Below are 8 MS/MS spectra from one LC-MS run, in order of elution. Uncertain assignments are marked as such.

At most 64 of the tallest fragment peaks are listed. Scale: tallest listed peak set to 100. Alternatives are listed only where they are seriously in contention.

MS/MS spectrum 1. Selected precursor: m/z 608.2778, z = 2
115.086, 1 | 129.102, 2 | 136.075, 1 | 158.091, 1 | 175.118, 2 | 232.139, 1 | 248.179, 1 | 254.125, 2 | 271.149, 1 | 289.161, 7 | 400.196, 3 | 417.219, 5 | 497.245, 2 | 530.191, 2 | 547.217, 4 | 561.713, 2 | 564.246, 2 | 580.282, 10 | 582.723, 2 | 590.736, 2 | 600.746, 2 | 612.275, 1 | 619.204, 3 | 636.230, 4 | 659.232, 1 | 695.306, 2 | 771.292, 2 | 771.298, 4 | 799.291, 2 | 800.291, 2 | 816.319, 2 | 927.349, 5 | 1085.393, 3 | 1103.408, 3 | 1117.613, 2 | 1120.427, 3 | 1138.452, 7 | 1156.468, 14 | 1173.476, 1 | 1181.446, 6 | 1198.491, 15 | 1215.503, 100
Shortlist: no confident match

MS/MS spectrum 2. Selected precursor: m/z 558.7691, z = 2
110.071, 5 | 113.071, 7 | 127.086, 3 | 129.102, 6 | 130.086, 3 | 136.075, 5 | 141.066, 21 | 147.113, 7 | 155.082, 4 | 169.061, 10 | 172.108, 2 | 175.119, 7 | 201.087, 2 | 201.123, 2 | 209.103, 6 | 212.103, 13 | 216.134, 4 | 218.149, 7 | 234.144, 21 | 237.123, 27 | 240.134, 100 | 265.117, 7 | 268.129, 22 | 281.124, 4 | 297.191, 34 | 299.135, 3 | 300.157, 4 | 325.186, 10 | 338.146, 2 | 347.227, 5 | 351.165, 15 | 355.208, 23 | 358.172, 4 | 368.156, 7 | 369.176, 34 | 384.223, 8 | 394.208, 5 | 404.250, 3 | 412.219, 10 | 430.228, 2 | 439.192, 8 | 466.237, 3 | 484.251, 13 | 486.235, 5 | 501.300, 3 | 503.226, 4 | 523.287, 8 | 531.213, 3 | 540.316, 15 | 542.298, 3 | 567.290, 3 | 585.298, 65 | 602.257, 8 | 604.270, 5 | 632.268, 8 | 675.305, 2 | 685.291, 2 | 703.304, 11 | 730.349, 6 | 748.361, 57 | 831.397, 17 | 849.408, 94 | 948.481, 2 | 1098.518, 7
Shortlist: no confident match

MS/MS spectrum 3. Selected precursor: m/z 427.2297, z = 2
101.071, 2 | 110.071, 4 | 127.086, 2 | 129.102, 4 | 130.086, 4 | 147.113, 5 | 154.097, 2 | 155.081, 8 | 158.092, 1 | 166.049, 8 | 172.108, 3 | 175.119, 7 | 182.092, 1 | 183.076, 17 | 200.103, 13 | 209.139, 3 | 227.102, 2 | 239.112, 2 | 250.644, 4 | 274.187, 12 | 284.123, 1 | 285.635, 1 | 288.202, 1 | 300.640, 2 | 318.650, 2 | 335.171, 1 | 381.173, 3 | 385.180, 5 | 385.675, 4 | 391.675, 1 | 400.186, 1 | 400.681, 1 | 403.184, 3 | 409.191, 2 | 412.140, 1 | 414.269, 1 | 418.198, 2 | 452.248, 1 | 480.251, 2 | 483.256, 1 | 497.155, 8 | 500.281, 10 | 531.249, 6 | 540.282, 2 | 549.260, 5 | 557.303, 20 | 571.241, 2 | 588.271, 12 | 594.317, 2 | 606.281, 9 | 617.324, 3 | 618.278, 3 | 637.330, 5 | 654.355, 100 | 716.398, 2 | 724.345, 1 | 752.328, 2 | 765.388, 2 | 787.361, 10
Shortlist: {"AQPGPEVR": 0.85}
Modifications: none | Precursor mass error: -0.6 ppm | Matched intensity: 62% | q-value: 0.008
Fragment annotation:
654.36 y(6)
557.30 y(5)
183.08 b(2)-17
200.10 b(2)
274.19 y(2)
500.28 y(4)
155.08 int. PG
175.12 y(1)
637.33 y(6)-17
250.64 y(4)^2+
381.17 int. PGPE
172.11 a(2)
765.39 y(7)-17
101.07 imm. Q
127.09 int. PG-28
227.10 int. PE
182.09 b(2)-18
483.26 y(4)-17
158.09 y(1)-17
284.12 int. GPE

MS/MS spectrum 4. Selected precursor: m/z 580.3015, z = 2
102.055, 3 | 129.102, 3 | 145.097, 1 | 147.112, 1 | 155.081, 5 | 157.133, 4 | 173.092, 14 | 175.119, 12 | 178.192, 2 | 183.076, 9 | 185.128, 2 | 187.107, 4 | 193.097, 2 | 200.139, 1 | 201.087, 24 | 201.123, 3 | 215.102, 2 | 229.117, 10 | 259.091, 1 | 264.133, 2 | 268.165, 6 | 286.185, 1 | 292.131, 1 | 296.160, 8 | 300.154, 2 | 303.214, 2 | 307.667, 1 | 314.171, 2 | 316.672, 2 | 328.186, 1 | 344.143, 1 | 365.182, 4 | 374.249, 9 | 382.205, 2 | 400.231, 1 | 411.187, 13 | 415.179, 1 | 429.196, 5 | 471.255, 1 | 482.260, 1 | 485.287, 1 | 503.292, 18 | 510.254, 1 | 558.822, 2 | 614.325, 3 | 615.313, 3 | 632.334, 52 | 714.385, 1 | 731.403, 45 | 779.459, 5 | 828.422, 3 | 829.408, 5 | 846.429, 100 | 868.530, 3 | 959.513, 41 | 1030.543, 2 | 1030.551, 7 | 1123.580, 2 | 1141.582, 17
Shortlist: {"AEIDIDAISGR": 0.85}
Modifications: none | Precursor mass error: +0.3 ppm | Matched intensity: 68% | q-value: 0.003
Fragment annotation:
846.43 y(8)
731.40 y(7)
959.51 y(9)
201.09 b(2)
503.29 y(5)
173.09 a(2)
411.19 b(4)-18
175.12 y(1)
229.12 int. ID
183.08 b(2)-18
296.16 b(3)-18
429.20 b(4)
829.41 y(8)-17
157.13 int. AI-28
828.42 y(8)-18
201.12 int. IS
102.06 imm. E
314.17 b(3)
300.15 int. IDA
185.13 int. AI
471.26 y(9)-18^2+
415.18 int. DIDA
485.29 y(5)-18
344.14 int. DID

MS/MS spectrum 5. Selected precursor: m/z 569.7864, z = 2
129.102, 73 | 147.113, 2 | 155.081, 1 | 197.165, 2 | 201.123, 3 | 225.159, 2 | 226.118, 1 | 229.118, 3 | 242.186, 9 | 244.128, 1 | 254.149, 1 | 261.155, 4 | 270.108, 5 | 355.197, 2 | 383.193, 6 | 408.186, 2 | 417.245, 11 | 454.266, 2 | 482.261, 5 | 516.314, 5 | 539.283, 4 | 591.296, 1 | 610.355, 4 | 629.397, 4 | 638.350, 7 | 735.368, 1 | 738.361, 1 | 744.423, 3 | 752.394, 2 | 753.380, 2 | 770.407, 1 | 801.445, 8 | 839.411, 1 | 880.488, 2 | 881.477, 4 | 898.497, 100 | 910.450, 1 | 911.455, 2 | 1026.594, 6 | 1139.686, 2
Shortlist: unknown

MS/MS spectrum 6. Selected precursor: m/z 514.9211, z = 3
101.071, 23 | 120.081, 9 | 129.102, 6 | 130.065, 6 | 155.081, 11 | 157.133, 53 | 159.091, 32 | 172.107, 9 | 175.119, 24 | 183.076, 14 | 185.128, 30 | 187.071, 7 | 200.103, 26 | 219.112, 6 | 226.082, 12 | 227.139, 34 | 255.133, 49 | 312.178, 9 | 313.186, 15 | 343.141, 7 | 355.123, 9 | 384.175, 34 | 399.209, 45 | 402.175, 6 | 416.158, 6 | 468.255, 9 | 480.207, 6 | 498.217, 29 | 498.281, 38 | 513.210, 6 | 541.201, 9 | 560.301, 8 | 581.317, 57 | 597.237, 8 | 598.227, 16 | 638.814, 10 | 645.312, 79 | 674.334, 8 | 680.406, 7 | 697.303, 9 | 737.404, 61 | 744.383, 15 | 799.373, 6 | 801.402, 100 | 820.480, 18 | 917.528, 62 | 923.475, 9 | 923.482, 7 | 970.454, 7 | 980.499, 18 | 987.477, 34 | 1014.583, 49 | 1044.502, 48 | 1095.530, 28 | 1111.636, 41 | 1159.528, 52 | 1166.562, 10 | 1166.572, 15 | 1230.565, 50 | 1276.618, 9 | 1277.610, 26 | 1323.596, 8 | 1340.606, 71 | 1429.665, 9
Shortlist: unidentified

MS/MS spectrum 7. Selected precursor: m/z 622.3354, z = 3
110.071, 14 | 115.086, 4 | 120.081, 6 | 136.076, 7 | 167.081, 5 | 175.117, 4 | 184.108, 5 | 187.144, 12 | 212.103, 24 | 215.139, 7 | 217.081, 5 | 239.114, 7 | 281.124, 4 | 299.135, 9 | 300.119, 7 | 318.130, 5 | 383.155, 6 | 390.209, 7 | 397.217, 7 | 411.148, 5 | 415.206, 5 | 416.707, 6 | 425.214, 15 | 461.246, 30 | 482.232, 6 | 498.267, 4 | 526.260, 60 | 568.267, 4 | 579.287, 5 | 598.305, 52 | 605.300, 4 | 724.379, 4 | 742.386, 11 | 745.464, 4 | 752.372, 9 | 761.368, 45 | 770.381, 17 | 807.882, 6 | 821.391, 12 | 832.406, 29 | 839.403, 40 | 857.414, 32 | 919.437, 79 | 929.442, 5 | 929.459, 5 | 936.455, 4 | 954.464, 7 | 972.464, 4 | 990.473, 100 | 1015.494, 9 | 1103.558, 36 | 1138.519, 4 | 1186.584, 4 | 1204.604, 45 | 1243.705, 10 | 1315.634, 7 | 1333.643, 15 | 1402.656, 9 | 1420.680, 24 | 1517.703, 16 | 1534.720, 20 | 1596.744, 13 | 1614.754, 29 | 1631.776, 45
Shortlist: none found
A peptide near this m/z would explain some peaks: SSLHTPFSPNSETLASAYHANTR (4+), giving y(1) 175.12, y(3) 390.21, b(4) 425.21, y(4) 461.25, b(5) 526.26, y(5) 598.31, y(6) 761.37, b(7) 770.38, y(7) 832.41, b(8) 857.41, y(8) 919.44, b(9) 954.46, y(9) 990.47, y(10) 1103.56, y(11) 1204.60, y(12) 1333.64, y(13) 1420.68, y(14) 1534.72, y(15) 1631.78

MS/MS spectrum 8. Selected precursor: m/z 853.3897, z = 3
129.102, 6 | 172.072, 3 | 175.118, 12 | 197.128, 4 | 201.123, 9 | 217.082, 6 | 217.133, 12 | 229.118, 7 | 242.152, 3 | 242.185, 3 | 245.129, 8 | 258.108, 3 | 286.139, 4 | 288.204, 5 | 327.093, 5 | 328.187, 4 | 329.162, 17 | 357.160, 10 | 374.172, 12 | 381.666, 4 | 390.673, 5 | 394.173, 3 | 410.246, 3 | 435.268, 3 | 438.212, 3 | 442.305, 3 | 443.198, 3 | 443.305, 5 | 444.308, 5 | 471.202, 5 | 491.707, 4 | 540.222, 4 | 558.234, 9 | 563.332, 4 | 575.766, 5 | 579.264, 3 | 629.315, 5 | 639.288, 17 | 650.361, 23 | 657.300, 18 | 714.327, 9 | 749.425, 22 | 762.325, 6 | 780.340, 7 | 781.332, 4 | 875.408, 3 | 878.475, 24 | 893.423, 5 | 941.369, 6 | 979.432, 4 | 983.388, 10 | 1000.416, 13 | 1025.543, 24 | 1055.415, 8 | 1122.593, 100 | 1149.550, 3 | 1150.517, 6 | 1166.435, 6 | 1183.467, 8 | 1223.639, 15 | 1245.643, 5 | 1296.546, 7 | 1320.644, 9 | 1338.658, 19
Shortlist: unidentified

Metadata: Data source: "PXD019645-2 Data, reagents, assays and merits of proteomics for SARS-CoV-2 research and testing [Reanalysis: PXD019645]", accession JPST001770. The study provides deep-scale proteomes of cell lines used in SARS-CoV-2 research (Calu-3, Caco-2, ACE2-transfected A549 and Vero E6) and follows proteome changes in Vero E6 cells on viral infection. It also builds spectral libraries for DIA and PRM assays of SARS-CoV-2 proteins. The protein sample was treated with trypsin for digestion. Instrument: Orbitrap Fusion Lumos.